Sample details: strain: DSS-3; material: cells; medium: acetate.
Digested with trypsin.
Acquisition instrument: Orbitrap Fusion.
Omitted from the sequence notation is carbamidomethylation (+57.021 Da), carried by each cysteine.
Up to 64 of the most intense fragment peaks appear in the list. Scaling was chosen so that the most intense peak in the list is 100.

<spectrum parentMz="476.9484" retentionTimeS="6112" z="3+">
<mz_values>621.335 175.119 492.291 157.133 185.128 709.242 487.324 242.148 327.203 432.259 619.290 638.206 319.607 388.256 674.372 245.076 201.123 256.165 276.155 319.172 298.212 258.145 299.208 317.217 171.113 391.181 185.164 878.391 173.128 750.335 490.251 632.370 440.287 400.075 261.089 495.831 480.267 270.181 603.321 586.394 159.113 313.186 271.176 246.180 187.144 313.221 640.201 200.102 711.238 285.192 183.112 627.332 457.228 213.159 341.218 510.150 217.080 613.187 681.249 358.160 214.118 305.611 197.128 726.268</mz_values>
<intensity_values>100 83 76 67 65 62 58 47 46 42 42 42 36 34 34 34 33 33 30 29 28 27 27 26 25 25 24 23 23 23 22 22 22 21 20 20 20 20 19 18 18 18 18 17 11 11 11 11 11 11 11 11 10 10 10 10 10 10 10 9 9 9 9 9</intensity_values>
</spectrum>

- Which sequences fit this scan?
  LALVTTDEVVAAVK
P(correct): 0.99

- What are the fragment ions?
  246.18 [y2], 317.22 [y3], 159.11 [y3(2+)], 388.26 [y4], 487.32 [y5], 586.39 [y6], 185.13 [b2], 298.21 [b3], 299.21 [y3-H2O], 157.13 [a2]
Looks chimeric with: IAAAILGAMEVDEK, 3+, precursor 477.59. Ions: 256.17 [b3], 276.16 [y2], 327.20 [b4], 391.18 [y3], 440.29 [b5], 490.25 [y4], 619.29 [y5], 750.34 [y6], 878.39 [y8]